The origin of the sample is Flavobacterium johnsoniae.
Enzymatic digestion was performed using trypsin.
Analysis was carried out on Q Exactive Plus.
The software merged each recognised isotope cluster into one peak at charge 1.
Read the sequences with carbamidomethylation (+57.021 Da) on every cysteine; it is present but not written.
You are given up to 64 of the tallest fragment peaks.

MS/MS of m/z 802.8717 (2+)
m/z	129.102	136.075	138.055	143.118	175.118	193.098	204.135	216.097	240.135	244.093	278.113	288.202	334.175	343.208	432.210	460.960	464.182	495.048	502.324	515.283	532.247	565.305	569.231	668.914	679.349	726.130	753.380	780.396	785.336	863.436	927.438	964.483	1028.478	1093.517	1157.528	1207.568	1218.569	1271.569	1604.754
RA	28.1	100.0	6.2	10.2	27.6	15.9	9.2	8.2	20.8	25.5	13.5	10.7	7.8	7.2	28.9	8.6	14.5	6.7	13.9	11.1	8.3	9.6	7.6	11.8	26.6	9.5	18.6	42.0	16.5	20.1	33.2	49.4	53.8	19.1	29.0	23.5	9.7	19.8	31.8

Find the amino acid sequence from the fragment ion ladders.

The precursor has m/z 802.8717 and charge 2+, which gives a neutral mass of 1603.729 Da.

Series: y; read from: C-terminus; start: water plus a proton (19.018):
y1 175.118: +156.100 = R
y2 288.202: +113.084 = L/I
y4 565.305: +277.103 = a gap that may be N + Y (this step gives no order)
y5 679.349: +114.044 = N
y6 780.396: +101.047 = T
y7 927.438: +147.042 = M(+15.99)
y8 1028.478: +101.040 = T
y9 1157.528: +129.050 = E
y10 1271.569: +114.041 = N
Beyond the last y ion, up to the whole peptide (MH+): 333.17 = a gap that may be F + W (this step gives no order)

So far the sequence reads (333.17 Da)NETM(ox)TN(277.103 Da)LR, with masses in place of the unread parts. L is written for L/I.

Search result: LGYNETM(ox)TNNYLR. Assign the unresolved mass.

The gap of 333.17 is LGY, calculated 333.169.
The gap of 277.103 is NY, calculated 277.106.
The peptide's calculated mass is 1603.730 Da.

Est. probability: 0.99
Peak labels:
136.075	immonium Y
143.118	a2
175.118	y1
216.097	internal-TN
244.093	internal-NE
278.113	internal-YN
288.202	y2
334.175	b3
464.182	internal-TM(ox)TN
565.305	y4
679.349	y5
780.396	y6
863.436	y7-CH4SO
927.438	y7
964.483	y8-CH4SO
1028.478	y8
1093.517	y9-CH4SO
1157.528	y9
1207.568	y10-CH4SO
1271.569	y10